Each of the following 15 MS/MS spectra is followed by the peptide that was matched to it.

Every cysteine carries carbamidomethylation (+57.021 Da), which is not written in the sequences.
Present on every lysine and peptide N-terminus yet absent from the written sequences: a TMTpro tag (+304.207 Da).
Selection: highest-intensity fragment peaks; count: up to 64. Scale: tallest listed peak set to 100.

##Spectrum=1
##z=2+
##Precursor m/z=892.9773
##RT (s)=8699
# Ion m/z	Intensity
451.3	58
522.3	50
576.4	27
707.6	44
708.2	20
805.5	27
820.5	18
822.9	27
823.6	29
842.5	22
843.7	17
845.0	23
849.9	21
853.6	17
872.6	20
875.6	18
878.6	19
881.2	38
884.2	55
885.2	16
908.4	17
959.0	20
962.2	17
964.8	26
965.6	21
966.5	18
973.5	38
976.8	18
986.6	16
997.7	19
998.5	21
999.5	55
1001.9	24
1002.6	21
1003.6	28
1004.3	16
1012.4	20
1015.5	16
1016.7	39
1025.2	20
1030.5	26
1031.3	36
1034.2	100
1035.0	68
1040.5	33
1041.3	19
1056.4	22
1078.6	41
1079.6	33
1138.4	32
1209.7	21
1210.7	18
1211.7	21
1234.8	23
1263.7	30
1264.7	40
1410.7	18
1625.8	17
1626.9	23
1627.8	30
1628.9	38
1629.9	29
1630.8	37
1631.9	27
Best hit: AAEMLSQLDLFSR - 90%
Elemental formula: C72[13C]7H130N18[15N]2O24S | Taxon: Homo sapiens
Assigned peaks: y4+ 522.3 | b3+ 576.4 | b4+ 707.6 | b5+ 820.5 | y7+ 878.6 | parent-H2O++ 884.2 | y9+ 1078.6 | y9+ iso1 1079.6 | y10+ 1209.7 | y10+ iso1 1210.7 | b9+ 1263.7

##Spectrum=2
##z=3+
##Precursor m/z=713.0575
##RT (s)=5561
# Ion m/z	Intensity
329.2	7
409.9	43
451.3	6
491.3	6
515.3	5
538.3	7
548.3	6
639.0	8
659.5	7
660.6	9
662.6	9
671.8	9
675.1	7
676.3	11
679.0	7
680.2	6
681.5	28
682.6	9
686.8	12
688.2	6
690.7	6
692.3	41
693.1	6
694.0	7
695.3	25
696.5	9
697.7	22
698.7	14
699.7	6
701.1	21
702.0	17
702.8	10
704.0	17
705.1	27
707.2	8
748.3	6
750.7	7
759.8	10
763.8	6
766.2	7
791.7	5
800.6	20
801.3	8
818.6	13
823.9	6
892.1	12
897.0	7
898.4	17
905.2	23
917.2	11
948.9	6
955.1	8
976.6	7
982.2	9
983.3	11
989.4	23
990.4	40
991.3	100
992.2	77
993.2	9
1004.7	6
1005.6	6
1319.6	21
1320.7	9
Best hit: WEQQVSAADGKPGR - 98%
Elemental formula: C81[13C]14H151N23[15N]4O28 | Taxon: Homo sapiens
Assigned peaks: y3+ 329.2 | y5++ 409.9 | b1+ 491.3 | y8++ 538.3 | b9++ 660.6 | y11++ 695.3 | parent-H2O+++ 707.2 | b3+ 748.3 | y12++ 759.8 | y5-H2O+ 800.6 | y5+ 818.6 | y13++ 823.9 | b11++ 905.2 | b13++ 982.2 | y7+ 1004.7 | b9+ 1319.6 | b9+ iso1 1320.7

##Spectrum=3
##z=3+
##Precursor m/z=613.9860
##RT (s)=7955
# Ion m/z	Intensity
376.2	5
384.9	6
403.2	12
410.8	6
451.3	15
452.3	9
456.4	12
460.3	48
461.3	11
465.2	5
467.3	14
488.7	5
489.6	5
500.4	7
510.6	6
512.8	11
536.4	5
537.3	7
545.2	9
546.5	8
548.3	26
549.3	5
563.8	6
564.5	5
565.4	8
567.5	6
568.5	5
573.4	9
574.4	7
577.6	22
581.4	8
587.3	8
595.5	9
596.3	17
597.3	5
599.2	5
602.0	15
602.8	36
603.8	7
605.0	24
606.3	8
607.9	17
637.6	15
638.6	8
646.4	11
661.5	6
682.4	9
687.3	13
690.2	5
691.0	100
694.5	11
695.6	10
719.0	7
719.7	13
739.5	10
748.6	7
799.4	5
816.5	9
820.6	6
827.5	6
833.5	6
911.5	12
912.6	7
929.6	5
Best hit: FIEGCLENLGNNR - 99%
Elemental formula: C72[13C]7H127N21[15N]2O25S | Taxon: Homo sapiens
Assigned peaks: y3+ 403.2 | y8-H2O++ or b5++ 456.4 | y4+ 460.3 | y4+ iso1 461.3 | y8++ 465.2 | b6++ 512.8 | y9++ 545.2 | b2+ 565.4 | y5+ 573.4 | b7++ 577.6 | y6+ 687.3 | b9++ 691.0 | b3+ 694.5 | b10++ 719.7 | y7+ 816.5 | b12++ 833.5 | b5+ 911.5 | b5+ iso1 912.6 | y8+ 929.6

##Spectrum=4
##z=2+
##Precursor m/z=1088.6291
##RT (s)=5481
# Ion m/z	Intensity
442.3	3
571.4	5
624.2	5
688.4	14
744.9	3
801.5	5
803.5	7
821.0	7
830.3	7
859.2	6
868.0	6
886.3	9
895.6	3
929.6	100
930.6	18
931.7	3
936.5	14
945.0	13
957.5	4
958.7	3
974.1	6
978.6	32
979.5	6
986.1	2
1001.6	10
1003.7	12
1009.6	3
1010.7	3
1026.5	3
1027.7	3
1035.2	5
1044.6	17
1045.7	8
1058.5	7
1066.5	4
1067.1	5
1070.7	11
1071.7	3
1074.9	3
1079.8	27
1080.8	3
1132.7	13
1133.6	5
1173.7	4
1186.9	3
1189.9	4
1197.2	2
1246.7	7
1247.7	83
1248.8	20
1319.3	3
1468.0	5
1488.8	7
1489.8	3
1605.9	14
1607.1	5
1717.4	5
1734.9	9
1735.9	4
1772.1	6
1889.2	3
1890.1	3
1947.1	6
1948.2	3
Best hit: HEKEDGAISTIVLR - 99%
Elemental formula: C83[13C]14H164N22[15N]4O29 | Taxon: Homo sapiens
Assigned peaks: b1+ 442.3 | b2+ 571.4 | y6+ 688.4 | b8++ 744.9 | y7+ 801.5 | y12++ 803.5 | y13++ 868.0 | b11++ 895.6 | y9+ 929.6 | y9+ iso1 930.6 | b12-NH3++ or b12-H2O++ 936.5 | b12++ 945.0 | b13++ 1001.6 | b3+ 1003.7 | y10+ 1044.6 | y10+ iso1 1045.7 | parent-H2O++ 1079.8 | b4+ 1132.7 | b4+ iso1 1133.6 | y11+ 1173.7 | b5+ 1247.7 | b5+ iso1 1248.8 | b8+ 1488.8 | b8+ iso1 1489.8 | y12+ 1605.9 | y12+ iso1 1607.1 | y13+ 1734.9 | y13+ iso1 1735.9 | b11-H2O+ 1772.1 | b12+ 1889.2 | b12+ iso1 1890.1

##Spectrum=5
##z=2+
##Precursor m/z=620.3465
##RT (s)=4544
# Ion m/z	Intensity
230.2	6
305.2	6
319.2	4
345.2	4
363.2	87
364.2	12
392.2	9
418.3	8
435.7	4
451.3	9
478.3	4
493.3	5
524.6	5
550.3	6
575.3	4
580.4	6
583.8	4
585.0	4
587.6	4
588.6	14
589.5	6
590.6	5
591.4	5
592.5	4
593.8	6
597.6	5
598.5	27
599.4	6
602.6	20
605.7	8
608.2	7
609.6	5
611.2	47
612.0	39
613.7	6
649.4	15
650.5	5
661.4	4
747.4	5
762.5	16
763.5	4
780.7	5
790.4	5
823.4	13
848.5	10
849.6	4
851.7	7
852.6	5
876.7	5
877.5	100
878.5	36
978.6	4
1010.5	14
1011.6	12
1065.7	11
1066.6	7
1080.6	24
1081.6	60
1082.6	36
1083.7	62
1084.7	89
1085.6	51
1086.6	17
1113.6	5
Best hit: STGVLDTSR - 99%
Elemental formula: C45[13C]7H91N13[15N]2O19 | Taxon: Homo sapiens
Assigned peaks: y3-H2O+ 345.2 | y3+ 363.2 | y3+ iso1 364.2 | b1+ 392.2 | y4+ 478.3 | b2+ 493.3 | b3+ 550.3 | parent-H2O++ 611.2 | b4+ 649.4 | b4+ iso1 650.5 | y7+ 747.4 | b5+ 762.5 | b5+ iso1 763.5 | y8+ 848.5 | b6+ 877.5 | b6+ iso1 878.5 | b7+ 978.6 | b8+ 1065.7 | b8+ iso1 1066.6

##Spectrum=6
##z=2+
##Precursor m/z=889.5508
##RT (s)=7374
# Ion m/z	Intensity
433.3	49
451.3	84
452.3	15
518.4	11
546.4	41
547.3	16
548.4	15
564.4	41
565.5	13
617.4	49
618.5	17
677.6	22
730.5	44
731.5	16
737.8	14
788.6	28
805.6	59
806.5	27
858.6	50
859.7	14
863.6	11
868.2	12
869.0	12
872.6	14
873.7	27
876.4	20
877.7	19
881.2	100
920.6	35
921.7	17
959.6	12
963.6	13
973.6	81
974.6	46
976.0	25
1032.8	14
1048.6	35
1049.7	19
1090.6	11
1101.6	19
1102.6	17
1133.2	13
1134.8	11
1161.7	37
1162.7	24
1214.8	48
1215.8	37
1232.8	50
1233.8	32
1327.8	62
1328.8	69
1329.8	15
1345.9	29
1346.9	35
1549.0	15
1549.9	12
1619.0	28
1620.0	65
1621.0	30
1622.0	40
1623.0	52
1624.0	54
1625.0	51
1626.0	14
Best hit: QIALQDQLLK - 99%
Elemental formula: C68[13C]14H142N16[15N]4O22 | Taxon: Homo sapiens
Assigned peaks: b1+ 433.3 | y1+ 451.3 | y1+ iso1 452.3 | a2+ 518.4 | b2+ 546.4 | b2+ iso1 547.3 | y2+ 564.4 | y2+ iso1 565.5 | b3+ 617.4 | b3+ iso1 618.5 | y3+ 677.6 | b4+ 730.5 | b4+ iso1 731.5 | y4-NH3+ 788.6 | y4+ 805.6 | y4+ iso1 806.5 | b5+ 858.6 | b5+ iso1 859.7 | y5+ 920.6 | y5+ iso1 921.7 | b6+ 973.6 | b6+ iso1 974.6 | y6+ 1048.6 | y6+ iso1 1049.7 | b7+ 1101.6 | y7+ 1161.7 | y7+ iso1 1162.7 | b8+ 1214.8 | b8+ iso1 1215.8 | y8+ 1232.8 | y8+ iso1 1233.8 | b9+ 1327.8 | y9+ 1345.9

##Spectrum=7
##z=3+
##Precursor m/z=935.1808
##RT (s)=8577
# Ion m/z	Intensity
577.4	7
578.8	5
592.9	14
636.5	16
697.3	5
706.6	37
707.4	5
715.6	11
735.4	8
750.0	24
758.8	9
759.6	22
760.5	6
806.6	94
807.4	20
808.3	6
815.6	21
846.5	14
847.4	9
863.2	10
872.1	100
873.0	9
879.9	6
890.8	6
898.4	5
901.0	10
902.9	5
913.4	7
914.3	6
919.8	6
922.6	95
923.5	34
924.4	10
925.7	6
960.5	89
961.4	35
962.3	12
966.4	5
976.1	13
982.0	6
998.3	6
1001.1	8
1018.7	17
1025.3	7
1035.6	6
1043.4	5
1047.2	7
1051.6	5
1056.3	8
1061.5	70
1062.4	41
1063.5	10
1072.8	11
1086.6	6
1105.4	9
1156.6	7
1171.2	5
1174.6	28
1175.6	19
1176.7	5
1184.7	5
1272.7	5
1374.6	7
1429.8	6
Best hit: LDIISPQLSSASLLTPQSAECLR - 90%
Elemental formula: C115[13C]7H208N30[15N]2O40S | Taxon: Homo sapiens
Assigned peaks: y4+ 577.4 | b8++ 592.9 | b11-H2O++ 706.6 | b11++ 715.6 | y6+ 735.4 | b12-H2O++ 750.0 | b13-H2O++ 806.6 | b13++ 815.6 | b5+ 846.5 | b5+ iso1 847.4 | b14-H2O++ or y7+ 863.2 | b14++ 872.1 | b15++ 922.6 | y8+ 960.5 | y8+ iso1 961.4 | y9+ 1061.5 | y9+ iso1 1062.4 | b19-H2O++ 1105.4 | y10-H2O+ 1156.6 | y10+ 1174.6 | y10+ iso1 1175.6 | b8+ 1184.7 | y12+ 1374.6 | b11+ 1429.8

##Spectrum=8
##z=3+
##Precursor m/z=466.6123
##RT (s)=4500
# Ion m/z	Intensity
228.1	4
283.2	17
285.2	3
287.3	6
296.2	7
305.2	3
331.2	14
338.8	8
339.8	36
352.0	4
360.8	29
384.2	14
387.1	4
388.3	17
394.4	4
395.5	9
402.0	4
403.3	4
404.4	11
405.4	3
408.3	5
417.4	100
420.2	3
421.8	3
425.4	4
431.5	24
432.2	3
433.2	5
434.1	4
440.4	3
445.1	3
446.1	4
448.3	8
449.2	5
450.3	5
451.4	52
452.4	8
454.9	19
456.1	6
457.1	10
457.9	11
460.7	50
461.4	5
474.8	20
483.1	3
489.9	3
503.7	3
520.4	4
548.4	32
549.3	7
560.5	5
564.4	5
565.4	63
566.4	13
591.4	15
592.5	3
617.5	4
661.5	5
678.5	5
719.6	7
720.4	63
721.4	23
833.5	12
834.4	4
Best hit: QSAELNK - 98%
Elemental formula: C48[13C]14H106N12[15N]4O19 | Taxon: Homo sapiens
Assigned peaks: y2++ 283.2 | y3++ 339.8 | b4++ 360.8 | y4-H2O++ 395.5 | y4++ 404.4 | b5++ 417.4 | y1+ 451.4 | y1+ iso1 452.4 | parent-H2O+++ 460.7 | b2+ 520.4 | y2-NH3+ 548.4 | y2-NH3+ iso1 549.3 | y2+ 565.4 | y2+ iso1 566.4 | b3+ 591.4 | b3+ iso1 592.5 | y3-NH3+ 661.5 | y3+ 678.5 | b4+ 720.4 | b4+ iso1 721.4 | b5+ 833.5 | b5+ iso1 834.4

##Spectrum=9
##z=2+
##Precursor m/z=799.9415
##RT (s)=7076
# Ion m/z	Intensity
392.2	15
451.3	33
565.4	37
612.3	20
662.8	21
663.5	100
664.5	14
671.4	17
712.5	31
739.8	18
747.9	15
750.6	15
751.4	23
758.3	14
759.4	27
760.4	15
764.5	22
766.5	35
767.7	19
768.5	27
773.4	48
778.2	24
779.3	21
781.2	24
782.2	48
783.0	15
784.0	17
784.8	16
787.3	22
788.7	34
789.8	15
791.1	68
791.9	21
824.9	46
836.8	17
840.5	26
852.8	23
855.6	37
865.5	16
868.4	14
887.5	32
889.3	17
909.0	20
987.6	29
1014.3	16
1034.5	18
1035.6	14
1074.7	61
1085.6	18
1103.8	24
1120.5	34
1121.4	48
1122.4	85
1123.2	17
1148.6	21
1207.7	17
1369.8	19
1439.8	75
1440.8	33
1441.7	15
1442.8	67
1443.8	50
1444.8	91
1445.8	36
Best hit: SGYFQFNK - 90%
Elemental formula: C63[13C]14H113N13[15N]4O19 | Taxon: Homo sapiens
Assigned peaks: b1+ 392.2 | y1+ 451.3 | y2+ 565.4 | b3+ 612.3 | y3+ 712.5 | b4+ 759.4 | b4+ iso1 760.4 | parent-H2O++ 791.1 | y4+ 840.5 | b5+ 887.5 | y5+ 987.6 | b6+ 1034.5 | b6+ iso1 1035.6 | b7+ 1148.6 | y7+ 1207.7

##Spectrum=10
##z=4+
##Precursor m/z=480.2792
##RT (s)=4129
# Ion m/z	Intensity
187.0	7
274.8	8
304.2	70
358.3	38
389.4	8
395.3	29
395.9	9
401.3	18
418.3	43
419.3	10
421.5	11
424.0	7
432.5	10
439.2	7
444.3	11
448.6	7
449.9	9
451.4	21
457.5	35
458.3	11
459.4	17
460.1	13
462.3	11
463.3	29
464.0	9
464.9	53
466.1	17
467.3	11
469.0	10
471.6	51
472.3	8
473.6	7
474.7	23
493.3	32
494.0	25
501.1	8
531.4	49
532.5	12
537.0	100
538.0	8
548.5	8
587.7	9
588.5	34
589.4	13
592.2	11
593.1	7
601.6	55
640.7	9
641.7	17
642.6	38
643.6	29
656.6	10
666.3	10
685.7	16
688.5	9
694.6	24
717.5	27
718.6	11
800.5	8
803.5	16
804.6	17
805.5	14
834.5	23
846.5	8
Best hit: IIGEESGSHRPK - 99%
Elemental formula: C71[13C]14H142N20[15N]4O25 | Taxon: Homo sapiens
Assigned peaks: y7+++ 358.3 | b1+ 418.3 | b1+ iso1 419.3 | y4++ 421.5 | b5++ 424.0 | y1+ 451.4 | y5++ 464.9 | b6++ 467.3 | y6++ 493.3 | b2+ 531.4 | b2+ iso1 532.5 | y7++ 537.0 | y2+ 548.5 | b3+ 588.5 | b3+ iso1 589.4 | y8++ 601.6 | y10++ 694.6 | b4+ 717.5 | b4+ iso1 718.6 | b5+ 846.5

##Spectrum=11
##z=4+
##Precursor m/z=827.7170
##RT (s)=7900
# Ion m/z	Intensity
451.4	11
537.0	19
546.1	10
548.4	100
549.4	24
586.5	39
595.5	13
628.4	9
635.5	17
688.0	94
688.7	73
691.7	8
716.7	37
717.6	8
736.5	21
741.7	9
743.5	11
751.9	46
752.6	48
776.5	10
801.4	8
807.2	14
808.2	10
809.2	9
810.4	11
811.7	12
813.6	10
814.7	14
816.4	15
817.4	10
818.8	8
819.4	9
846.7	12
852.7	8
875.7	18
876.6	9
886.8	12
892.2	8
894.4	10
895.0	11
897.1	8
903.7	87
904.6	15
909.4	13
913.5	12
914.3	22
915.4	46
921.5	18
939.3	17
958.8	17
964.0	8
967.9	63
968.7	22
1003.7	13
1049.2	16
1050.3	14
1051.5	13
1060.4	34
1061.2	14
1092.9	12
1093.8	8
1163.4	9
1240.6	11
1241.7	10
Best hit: ISTVAVQSVNAGAPLITSTSPTTATSPK - 99%
Elemental formula: C132[13C]14H249N33[15N]4O48 | Taxon: Homo sapiens
Assigned peaks: y1+ 451.4 | y2+ 548.4 | y2+ iso1 549.4 | y3+ 635.5 | b11++ 688.0 | y11++ 691.7 | b12++ 716.7 | y4+ 736.5 | b5+ 776.5 | b6+ 875.7 | b6+ iso1 876.6 | y15++ 903.7 | y16++ 939.3 | b17++ 964.0 | y17++ 967.9 | b7+ 1003.7 | y19++ 1060.4 | b20-H2O++ 1092.9

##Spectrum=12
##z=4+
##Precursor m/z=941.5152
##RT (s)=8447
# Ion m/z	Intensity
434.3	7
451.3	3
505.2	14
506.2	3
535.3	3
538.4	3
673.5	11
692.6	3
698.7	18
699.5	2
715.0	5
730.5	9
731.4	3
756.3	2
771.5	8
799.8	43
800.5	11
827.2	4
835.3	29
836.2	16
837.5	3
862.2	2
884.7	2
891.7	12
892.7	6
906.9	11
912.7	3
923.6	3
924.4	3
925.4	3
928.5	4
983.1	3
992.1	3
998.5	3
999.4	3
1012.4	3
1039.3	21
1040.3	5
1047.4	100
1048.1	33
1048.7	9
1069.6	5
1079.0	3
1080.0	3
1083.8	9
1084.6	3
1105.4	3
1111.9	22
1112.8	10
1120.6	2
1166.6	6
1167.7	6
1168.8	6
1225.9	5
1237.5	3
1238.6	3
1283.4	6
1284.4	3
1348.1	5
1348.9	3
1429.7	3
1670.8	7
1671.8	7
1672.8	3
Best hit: EAPAGPLEEDDLEPLTLAPAPAPRPPQDLIGLR - 90%
Elemental formula: C162[13C]7H273N41[15N]2O53 | Taxon: Homo sapiens
Assigned peaks: b1+ 434.3 | b2+ or y9++ 505.2 | b4+ 673.5 | y20+++ 698.7 | b5+ 730.5 | b5+ iso1 731.4 | b12++ 771.5 | y15++ 799.8 | y16++ 835.3 | y17++ 891.7 | b17-H2O++ 1039.3 | y20++ 1047.4 | b17++ 1048.1 | b8+ 1069.6 | b18++ 1083.8 | y21++ 1111.9 | b20++ 1167.7 | y23++ 1225.9 | y24++ 1283.4 | b13+ 1670.8 | b13+ iso1 1671.8

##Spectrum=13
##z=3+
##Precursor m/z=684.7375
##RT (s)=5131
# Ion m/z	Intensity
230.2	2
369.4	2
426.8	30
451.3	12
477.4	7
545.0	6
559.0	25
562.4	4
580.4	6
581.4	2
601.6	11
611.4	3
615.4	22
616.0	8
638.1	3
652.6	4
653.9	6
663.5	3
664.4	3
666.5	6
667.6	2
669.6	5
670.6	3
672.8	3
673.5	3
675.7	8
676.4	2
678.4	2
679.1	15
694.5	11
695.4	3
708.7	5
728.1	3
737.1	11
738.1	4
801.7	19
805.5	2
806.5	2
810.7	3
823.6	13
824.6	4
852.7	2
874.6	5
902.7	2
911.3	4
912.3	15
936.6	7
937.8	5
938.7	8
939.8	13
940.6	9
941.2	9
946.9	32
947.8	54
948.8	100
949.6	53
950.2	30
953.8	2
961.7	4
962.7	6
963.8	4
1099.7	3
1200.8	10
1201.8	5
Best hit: KDTYIENEK - 99%
Elemental formula: C73[13C]21H153N15[15N]6O28 | Taxon: Homo sapiens
Assigned peaks: b1++ 369.4 | b2++ 426.8 | y1+ 451.3 | b3++ 477.4 | b4++ 559.0 | y2-H2O+ 562.4 | y2+ 580.4 | y2+ iso1 581.4 | b5++ 615.4 | y3-H2O+ 676.4 | parent-H2O+++ 679.1 | y3+ 694.5 | y3+ iso1 695.4 | b7++ 737.1 | b8++ 801.7 | y4-H2O+ 805.5 | y4+ 823.6 | b2+ 852.7 | b3+ 953.8 | y6+ 1099.7 | y7+ 1200.8 | y7+ iso1 1201.8

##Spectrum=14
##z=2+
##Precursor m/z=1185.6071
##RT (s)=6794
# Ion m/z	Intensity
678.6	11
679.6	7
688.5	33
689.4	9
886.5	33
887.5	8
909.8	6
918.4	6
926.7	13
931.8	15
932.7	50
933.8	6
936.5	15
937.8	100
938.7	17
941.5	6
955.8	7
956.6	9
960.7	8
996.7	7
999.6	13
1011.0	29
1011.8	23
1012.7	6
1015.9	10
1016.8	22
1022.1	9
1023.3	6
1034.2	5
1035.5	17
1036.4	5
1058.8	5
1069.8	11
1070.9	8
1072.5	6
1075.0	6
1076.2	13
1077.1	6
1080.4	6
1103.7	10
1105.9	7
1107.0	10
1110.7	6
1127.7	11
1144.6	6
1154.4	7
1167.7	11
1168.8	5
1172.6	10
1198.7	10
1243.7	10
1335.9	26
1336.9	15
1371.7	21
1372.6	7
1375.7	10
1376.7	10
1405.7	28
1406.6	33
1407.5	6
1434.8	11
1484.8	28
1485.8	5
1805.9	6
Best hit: MEGGGAEVHAQLPSLEGDLR - 90%
Elemental formula: C94[13C]7H165N27[15N]2O34S | Taxon: Homo sapiens
Assigned peaks: y8+ 886.5 | y8+ iso1 887.5 | b7-H2O+ 918.4 | b7+ 936.5 | y9+ 999.6 | b8+ 1035.5 | b8+ iso1 1036.4 | y10-NH3+ 1110.7 | y10+ 1127.7 | a9+ 1144.6 | b9+ 1172.6 | y11+ 1198.7 | b10+ 1243.7 | y12+ 1335.9 | y12+ iso1 1336.9 | b11+ 1371.7 | b11+ iso1 1372.6 | y13+ 1434.8 | b12+ 1484.8 | b12+ iso1 1485.8 | y18+ 1805.9

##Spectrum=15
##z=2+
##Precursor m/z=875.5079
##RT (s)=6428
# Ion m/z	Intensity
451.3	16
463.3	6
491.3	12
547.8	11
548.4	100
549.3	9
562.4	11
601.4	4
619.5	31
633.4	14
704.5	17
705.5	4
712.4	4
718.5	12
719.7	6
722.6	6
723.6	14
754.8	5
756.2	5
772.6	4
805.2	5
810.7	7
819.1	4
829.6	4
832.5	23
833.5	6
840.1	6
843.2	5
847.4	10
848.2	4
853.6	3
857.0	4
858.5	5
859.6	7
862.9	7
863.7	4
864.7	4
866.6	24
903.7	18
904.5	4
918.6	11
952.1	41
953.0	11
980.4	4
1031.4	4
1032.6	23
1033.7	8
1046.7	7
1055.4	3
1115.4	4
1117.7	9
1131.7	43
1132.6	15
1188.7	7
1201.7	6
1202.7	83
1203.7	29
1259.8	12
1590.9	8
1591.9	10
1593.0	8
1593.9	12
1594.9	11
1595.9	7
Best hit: WAAAQAEVAPK - 99%
Elemental formula: C68[13C]14H130N16[15N]4O21 | Taxon: Homo sapiens
Assigned peaks: y1+ 451.3 | a1+ 463.3 | b1+ 491.3 | y2+ 548.4 | y2+ iso1 549.3 | b2+ 562.4 | y3-H2O+ 601.4 | y3+ 619.5 | b3+ 633.4 | b4+ 704.5 | b4+ iso1 705.5 | y4+ 718.5 | y4+ iso1 719.7 | y5-H2O+ 829.6 | b5+ 832.5 | b5+ iso1 833.5 | y5+ 847.4 | parent-H2O++ 866.6 | b6+ 903.7 | b6+ iso1 904.5 | y6+ 918.6 | b7+ 1032.6 | b7+ iso1 1033.7 | y7+ 1046.7 | y8+ 1117.7 | b8+ 1131.7 | b8+ iso1 1132.6 | y9+ 1188.7 | b9+ 1202.7 | b9+ iso1 1203.7 | y10+ 1259.8

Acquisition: Taxon: Homo sapiens. Proximity labeling screen to identify signaling partners of the G protein alpha subunit Galphaq in HEK293A cells using TurboID fused to wild-type or constitutively active (Q209L) Galphaq, with a plasma membrane-targeted TurboID-CaaX as a non-specific control, each in triplicate. Biotinylated proteins were captured by streptavidin and quantified by TMT10plex multiplexed LC-MS/MS. Experimental condition: strain: HEK293A; material: cells; extract: streptavidin pulldown of biotinylated proteins; multiplexed conditions: Galphaq(Q209L)-TurboID, Galphaq(wild type)-TurboID, TurboID-CaaX control. Protease for the digest: trypsin. Which instrument and fragmentation? Orbitrap Fusion and CID. The fragment scans are low resolution (about ±0.5 m/z).